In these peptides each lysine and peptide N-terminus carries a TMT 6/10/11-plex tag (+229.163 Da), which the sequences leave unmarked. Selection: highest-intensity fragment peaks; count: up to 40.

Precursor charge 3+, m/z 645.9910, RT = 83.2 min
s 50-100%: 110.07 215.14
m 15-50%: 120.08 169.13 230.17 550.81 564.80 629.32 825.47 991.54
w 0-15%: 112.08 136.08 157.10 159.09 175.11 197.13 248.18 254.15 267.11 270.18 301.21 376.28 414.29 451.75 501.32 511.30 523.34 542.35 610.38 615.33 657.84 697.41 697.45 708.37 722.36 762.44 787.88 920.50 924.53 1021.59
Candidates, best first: {"AIQYGTGAHEWMFPV": "99%"}
Calculated mass: 1934.9552 Da
Error: -2.1 ppm
Cleavages seen: 11 of 14
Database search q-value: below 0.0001
Source protein: Branched-chain-amino-acid aminotransferase (BCAT2, A0A9L0R403)
Organism: Equus caballus
Precursor neutral mass: 1934.951 Da
Labelled peaks:
mz,ion
215.14,y2
301.21,b1
414.29,b2
542.35,b3
762.44,b5
920.50,b7
991.54,b8
564.80,b9(2+)
629.32,b10(2+)
722.36,b11(2+)
787.88,b12(2+)
197.13,y2-H2O
267.11,internal HE
110.07,imm H
120.08,imm F
136.08,imm Y
159.09,imm W
230.17,tag ion

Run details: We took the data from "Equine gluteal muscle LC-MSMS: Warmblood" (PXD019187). Species of origin: Equus caballus. Sample details: strain: Warmblood; material: gluteus medius muscle; mixed groups: myofibrillar myopathy and control horses in one TMT10 set; extract: RIPA buffer protein extract, tryptic peptides. Proteins were proteolysed with trypsin. Acquired on Q Exactive HF.